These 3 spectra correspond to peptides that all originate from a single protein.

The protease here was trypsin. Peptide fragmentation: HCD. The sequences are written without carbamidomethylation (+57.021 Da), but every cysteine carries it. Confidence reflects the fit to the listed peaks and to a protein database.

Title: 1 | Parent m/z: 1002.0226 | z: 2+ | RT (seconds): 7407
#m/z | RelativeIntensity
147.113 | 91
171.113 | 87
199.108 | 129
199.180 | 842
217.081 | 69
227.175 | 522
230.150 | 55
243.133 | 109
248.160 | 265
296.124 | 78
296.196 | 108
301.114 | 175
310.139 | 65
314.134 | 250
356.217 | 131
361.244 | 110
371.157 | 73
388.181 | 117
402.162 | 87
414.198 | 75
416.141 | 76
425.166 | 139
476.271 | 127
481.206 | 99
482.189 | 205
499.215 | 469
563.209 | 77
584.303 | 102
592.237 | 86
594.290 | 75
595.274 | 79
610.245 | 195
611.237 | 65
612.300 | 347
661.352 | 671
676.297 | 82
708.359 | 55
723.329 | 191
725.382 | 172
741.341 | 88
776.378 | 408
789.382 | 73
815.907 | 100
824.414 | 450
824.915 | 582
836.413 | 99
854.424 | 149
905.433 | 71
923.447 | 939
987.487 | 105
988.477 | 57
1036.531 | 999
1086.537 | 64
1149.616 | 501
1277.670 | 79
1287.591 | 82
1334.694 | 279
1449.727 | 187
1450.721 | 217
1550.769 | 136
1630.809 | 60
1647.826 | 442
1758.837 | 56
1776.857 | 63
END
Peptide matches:
1. LIEPTDGQIIFDGQDITK	0.99
Labelled peaks: 147.113 -> y1 | 171.113 -> int. PT-28 | 199.108 -> int. PT | 199.180 -> a2 | 217.081 -> int. TD | 227.175 -> b2 | 230.150 -> y2-18 | 243.133 -> int. IE | 248.160 -> y2 | 296.124 -> int. PTD-18 | 301.114 -> int. DGQ | 314.134 -> int. PTD | 356.217 -> b3 | 361.244 -> y3 | 371.157 -> int. PTDG | 402.162 -> int. TDGQ | 414.198 -> int. DGQI | 416.141 -> int. DGQD | 476.271 -> y4 | 499.215 -> int. PTDGQ | 612.300 -> int. PTDGQI | 661.352 -> y6 | 708.359 -> b7-18 | 776.378 -> y7 | 815.907 -> y15-17^2 | 824.414 -> y15^2 | 824.915 -> y15^2 M+1 | 836.413 -> b8-18 | 854.424 -> b8 | 905.433 -> y8-18 | 923.447 -> y8 | 1036.531 -> y9 | 1149.616 -> y10 | 1277.670 -> y11 | 1334.694 -> y12 | 1449.727 -> y13 | 1450.721 -> y13 M+1 | 1550.769 -> y14 | 1630.809 -> y15-17 | 1647.826 -> y15 | 1776.857 -> y16

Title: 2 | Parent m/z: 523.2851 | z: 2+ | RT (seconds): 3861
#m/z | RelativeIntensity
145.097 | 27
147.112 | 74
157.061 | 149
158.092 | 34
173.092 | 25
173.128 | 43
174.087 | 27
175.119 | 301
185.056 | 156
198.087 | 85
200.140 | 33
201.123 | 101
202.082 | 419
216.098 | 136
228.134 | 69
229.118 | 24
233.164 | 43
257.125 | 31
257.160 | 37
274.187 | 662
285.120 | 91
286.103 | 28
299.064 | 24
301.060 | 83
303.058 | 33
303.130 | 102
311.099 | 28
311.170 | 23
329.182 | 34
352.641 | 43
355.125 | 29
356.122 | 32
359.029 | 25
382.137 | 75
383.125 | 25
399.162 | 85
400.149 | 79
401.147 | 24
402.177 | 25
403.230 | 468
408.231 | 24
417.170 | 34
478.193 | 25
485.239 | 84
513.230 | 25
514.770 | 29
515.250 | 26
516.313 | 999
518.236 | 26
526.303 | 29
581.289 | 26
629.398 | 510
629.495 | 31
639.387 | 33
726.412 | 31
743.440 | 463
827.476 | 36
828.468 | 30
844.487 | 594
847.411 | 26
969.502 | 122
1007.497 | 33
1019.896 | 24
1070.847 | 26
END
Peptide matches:
1. SNTNIIEVR	0.99
Labelled peaks: 158.092 -> y1-17 | 174.087 -> a2 | 175.119 -> y1 | 185.056 -> b2-17 | 198.087 -> int. NT-18 | 200.140 -> int. NI-28 | 201.123 -> int. EV-28 | 202.082 -> b2 | 216.098 -> int. NT | 228.134 -> int. NI | 229.118 -> int. EV | 257.160 -> y2-17 | 274.187 -> y2 | 285.120 -> b3-18 | 286.103 -> b3-17 | 303.130 -> b3 | 311.170 -> int. TNI-18 | 329.182 -> int. TNI | 399.162 -> b4-18 | 400.149 -> b4-17 | 403.230 -> y3 | 417.170 -> b4 | 513.230 -> b5-17 | 514.770 -> prec-17^2 | 516.313 -> y4 | 629.398 -> y5 | 726.412 -> y6-17 | 743.440 -> y6 | 844.487 -> y7

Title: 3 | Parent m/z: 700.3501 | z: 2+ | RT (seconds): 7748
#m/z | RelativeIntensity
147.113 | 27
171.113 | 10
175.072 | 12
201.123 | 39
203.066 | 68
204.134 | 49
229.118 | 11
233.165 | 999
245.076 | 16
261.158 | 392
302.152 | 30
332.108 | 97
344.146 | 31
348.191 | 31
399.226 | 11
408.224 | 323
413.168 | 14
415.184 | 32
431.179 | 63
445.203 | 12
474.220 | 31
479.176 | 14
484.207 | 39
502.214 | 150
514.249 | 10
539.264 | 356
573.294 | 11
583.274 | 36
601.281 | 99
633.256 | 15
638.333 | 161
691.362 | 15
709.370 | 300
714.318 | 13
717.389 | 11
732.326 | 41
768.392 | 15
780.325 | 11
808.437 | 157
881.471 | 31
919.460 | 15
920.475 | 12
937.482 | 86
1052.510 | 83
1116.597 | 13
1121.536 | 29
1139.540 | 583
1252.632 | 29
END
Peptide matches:
1. FISDEVAVMFGGK	0.99
Labelled peaks: 147.113 -> y1 | 171.113 -> int. VA | 175.072 -> int. SD-28 | 201.123 -> int. IS | 203.066 -> int. SD | 204.134 -> y2 | 229.118 -> int. EV | 233.165 -> a2 | 245.076 -> int. DE | 261.158 -> b2 | 302.152 -> int. AVM | 332.108 -> int. SDE | 344.146 -> int. DEV | 348.191 -> b3 | 399.226 -> int. EVAV | 408.224 -> y4 | 415.184 -> int. DEVA | 431.179 -> int. SDEV | 445.203 -> b4-18 | 539.264 -> y5 | 638.333 -> y6 | 709.370 -> y7 | 808.437 -> y8 | 937.482 -> y9 | 1052.510 -> y10 | 1121.536 -> b10-18 | 1139.540 -> b10 | 1252.632 -> y12

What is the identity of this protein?
ABC transporter ATP-binding protein (B9G79_12630, A0A1Z3NA97, Bdellovibrio bacteriovorus).

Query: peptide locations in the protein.
SNTNIIEVR (2-10), LIEPTDGQIIFDGQDITK (364-381), FISDEVAVMFGGK (521-533).

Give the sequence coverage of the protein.
Residues covered: 40; residues in the protein: 569; coverage: 7%.